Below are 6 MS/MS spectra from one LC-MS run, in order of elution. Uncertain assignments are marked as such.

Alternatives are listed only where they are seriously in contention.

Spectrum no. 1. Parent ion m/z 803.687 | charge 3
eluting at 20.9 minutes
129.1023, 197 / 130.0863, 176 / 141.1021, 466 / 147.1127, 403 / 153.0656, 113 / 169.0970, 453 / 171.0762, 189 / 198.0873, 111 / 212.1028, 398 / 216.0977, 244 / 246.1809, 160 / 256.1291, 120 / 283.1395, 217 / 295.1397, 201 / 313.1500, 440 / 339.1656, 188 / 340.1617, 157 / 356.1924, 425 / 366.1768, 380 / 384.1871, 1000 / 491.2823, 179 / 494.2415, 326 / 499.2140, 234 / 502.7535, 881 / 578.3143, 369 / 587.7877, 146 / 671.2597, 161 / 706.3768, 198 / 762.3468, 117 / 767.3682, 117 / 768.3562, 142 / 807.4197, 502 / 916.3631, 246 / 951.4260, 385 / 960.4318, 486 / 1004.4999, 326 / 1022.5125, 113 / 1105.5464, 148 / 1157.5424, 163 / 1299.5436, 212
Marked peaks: -
First choice: unidentified

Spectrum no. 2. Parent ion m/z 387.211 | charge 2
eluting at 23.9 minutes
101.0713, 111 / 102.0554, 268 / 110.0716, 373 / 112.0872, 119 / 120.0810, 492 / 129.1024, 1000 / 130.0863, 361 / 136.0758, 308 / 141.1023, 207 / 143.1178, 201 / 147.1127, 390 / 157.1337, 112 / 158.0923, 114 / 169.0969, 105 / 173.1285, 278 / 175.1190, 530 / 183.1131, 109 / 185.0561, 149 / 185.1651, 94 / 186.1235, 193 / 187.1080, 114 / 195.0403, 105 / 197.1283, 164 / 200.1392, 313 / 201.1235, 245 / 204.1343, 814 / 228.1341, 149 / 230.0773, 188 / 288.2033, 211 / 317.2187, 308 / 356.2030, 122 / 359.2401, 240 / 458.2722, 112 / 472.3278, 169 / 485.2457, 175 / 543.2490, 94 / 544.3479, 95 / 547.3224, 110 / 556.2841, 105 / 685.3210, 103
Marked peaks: y1-H2O at 129.1024; y1-NH3 at 130.0863; y1 at 147.1127; y2-H2O at 186.1235; y2-NH3 at 187.1080; y2 at 204.1343; b2 at 230.0773; y3 at 317.2187; y5 at 544.3479
First choice: DNNLLGK
How sure: more likely than not
Runners-up: -

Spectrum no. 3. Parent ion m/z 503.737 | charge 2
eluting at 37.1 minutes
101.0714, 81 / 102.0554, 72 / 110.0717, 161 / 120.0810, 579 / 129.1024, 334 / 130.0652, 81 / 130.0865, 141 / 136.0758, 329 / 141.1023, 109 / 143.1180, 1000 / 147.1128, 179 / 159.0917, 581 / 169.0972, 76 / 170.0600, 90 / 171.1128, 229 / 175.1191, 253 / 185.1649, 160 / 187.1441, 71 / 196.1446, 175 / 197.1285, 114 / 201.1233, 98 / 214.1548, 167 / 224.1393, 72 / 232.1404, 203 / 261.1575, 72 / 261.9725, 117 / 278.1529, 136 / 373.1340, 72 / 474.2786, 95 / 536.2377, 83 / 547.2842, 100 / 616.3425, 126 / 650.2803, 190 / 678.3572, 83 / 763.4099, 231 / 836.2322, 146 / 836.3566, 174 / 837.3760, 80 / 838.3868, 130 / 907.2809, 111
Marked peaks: E immonium at 102.0554; y1-H2O at 129.1024; y1-NH3 at 130.0865; a2 at 143.1180; y1 at 147.1128; W immonium at 159.0917; b2 at 171.1128; y2 at 278.1529; int NEE at 373.1340; y4 at 536.2377; y5 at 650.2803; y6 at 836.3566
First choice: GLWNEEMK
How sure: highly likely
Runners-up: -

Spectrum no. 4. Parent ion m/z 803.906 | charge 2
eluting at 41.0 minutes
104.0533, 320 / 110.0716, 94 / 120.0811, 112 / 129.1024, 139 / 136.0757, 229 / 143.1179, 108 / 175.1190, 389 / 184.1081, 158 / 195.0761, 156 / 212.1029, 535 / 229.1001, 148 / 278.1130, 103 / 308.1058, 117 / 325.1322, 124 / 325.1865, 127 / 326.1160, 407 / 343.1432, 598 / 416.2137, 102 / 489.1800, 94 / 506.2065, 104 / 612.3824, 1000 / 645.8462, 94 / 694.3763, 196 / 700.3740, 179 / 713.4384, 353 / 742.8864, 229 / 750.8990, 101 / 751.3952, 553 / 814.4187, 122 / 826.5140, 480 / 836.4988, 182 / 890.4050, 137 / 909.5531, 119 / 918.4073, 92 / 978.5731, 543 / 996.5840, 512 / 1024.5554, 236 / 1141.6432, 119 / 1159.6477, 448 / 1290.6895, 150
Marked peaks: -
First choice: none found

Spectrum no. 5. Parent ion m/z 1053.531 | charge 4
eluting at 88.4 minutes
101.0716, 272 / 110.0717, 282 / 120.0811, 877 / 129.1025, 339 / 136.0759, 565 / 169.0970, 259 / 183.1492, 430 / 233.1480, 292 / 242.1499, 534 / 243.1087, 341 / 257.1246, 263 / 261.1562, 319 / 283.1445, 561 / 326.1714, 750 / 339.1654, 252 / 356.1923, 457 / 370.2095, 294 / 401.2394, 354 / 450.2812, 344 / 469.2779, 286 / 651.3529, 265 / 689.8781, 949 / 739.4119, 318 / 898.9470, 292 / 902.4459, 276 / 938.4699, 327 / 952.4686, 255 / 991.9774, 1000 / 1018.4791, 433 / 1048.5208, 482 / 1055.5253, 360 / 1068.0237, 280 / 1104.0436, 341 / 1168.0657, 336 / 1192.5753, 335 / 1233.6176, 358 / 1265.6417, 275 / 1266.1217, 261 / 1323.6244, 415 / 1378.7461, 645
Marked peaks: -
First choice: no confident match

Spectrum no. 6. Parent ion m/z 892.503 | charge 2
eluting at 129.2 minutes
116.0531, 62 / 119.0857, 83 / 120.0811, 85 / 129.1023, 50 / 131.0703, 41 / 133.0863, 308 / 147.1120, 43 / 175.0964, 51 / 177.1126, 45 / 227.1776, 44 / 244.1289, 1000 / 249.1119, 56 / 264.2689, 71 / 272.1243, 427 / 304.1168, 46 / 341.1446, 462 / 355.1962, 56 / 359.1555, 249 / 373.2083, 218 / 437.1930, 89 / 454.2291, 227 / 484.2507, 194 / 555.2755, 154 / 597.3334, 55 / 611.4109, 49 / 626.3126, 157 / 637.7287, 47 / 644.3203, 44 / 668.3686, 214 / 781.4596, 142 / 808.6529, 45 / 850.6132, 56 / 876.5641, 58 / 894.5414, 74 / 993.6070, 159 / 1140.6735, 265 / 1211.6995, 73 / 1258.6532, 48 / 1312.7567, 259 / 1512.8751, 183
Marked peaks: -
First choice: no confident match

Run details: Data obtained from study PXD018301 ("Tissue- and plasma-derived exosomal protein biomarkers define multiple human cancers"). The study covers Homo sapiens and Mus musculus. Exosomes from conditioned media were isolated by sequential centrifugation and 100,000 xg ultracentrifugation; proteins were reduced, alkylated, and digested with LysC/trypsin, desalted on C18, and analysed by nano-LC-MS/MS on Q Exactive instruments. Proteolytic enzyme: trypsin. For these spectra the fragmentation method was HCD.